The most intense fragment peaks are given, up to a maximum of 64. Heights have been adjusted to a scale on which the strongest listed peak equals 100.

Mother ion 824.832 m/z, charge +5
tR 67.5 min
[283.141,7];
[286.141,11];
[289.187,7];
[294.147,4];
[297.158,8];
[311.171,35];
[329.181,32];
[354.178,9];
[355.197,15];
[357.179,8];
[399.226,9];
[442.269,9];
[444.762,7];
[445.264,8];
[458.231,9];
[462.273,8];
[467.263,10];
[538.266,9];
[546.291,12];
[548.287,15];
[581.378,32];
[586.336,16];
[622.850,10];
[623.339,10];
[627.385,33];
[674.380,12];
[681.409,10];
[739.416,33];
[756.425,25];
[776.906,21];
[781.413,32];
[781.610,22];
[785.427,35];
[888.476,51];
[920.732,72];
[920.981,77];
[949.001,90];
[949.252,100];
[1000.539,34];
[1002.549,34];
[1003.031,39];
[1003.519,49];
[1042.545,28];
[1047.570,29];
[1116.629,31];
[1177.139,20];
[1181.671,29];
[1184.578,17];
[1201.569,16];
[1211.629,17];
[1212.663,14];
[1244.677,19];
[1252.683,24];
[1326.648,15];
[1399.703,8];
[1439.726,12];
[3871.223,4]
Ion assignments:
mz,ion
289.187,y3 +AAK
546.291,y5 +QE
674.380,y6 +K
444.762,y8^2 +TL
1116.629,y10 +LD
1244.677,y11 +Q
622.850,y11^2
1177.139,y22^2
1212.663,y23^2 +A
329.181,b3 +LSQ
442.269,b4 +L
1252.683,y24-NH3^2
311.171,b3-H2O
445.264,y8^2 13C
Potential peptides:
* LSQLEDQATRLQESPAPEKGEVLGDALQLDTLKQEAAK (fairly confident)
Molecular formula: C176H295N49O64
Calculated monoisotopic mass: 4119.1335 Da
Source protein: Nuclear mitotic apparatus protein 1 (Numa1, E9Q7G0)
Location: 385-422
Organism: Mus musculus
Order taken from the database: L1-Q3, E5-P15, P17-L27, L29-D30, T31-L32, Q34-E35, A36-K38

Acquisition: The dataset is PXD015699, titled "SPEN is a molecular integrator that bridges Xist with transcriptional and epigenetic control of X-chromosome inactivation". Sample origin: Mus musculus. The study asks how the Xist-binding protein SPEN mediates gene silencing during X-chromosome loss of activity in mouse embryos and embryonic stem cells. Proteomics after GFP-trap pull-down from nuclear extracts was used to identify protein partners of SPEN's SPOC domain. Conditions of this sample: material: nuclear extract; extract: GFP-trap immunoprecipitate. Proteolysis was carried out with trypsin. The instrument was Q Exactive HF-X, and the fragmentation method was HCD.